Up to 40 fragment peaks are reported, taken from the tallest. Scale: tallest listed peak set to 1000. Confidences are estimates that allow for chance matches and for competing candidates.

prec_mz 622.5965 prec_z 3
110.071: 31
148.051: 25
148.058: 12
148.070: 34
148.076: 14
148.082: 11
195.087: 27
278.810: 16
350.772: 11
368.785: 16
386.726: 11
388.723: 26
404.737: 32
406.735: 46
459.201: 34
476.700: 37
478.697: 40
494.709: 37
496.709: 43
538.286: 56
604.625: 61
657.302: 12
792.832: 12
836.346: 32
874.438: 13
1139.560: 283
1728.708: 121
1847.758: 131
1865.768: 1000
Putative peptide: HGSSSGSSSSYGQH(cam)GSGSR, probability 35%
Assignments: [(110.07, "imm H"), (195.09, "b2"), (494.71, "y9-NH3²⁺"), (657.30, "y6"), (792.83, "y16²⁺"), (836.35, "y17²⁺"), (1728.71, "y18"), (1865.77, "prec")]

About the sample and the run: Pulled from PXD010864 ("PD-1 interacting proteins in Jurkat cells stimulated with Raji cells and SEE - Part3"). The sample comes from Homo sapiens. Sample details: strain: Jurkat T cells with Raji B cells; material: cell lysate; extract: Strep-Tactin affinity purification of PD-1 complexes. The enzyme used for digestion was trypsin. MS used: Orbitrap Fusion Lumos. Fragment m/z values are singly charged equivalents where a charge could be assigned, and as recorded otherwise.